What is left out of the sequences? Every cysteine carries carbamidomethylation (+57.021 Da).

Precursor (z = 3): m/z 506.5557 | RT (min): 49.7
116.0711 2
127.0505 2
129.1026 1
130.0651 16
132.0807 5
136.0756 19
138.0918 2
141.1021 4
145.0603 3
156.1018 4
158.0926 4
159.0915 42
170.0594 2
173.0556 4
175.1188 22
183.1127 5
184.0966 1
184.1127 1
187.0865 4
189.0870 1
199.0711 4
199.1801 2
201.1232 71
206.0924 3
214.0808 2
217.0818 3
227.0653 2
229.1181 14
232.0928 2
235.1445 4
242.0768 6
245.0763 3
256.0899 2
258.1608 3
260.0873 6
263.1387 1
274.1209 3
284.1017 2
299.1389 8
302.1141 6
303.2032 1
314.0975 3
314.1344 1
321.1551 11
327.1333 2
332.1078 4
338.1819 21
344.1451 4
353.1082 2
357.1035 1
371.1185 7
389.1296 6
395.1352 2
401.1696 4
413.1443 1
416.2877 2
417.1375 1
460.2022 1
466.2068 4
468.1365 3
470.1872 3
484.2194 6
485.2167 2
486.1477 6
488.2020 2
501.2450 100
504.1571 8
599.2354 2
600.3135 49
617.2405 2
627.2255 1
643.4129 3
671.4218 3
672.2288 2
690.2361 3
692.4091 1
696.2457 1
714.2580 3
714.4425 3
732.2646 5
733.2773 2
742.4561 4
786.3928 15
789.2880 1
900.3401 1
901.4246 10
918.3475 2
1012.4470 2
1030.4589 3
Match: DLDGSEDWVYYR (0.99)
Elemental formula: C68H92N16O24; Protein's organism: Homo sapiens; Order not fixed by the main ion series: D1-L2
Fragment annotation: 501.25: y3, 201.12: a2, 600.31: y4, 159.09: W immonium, 175.12: y1, 338.18: y2, 136.08: Y immonium, 786.39: y5, 229.12: b2, 321.16: y2-NH3, 901.42: y6, 299.14: internal YY-CO, 242.08: internal DGS-H2O, 389.13: internal DGSE, 484.22: y3-NH3, 302.11: internal DW, 260.09: internal DGS, 732.26: b7, 344.15: b3, 332.11: internal SED, 158.09: y1-NH3, 199.07: internal SE-H2O, 235.14: internal VY-CO, 173.06: internal DG, 401.17: b4, 1030.46: y7, 217.08: internal SE, 470.19: b5-H2O, 274.12: internal DW-CO, 245.08: internal ED, 714.26: b7-H2O, 145.06: internal GS, 314.10: internal SED-H2O, 327.13: internal YY, 918.35: b8, 599.24: b6-H2O, 488.20: b5, 617.24: b6, 227.07: internal ED-H2O, 1012.45: y7-H2O, 127.05: internal GS-H2O, 189.09: internal SE-CO, 900.34: b8-H2O, 460.20: a5, 263.14: internal VY

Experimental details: The sample was sourced from Homo sapiens. The protein sample was treated with trypsin for digestion. Method used for fragmentation: HCD.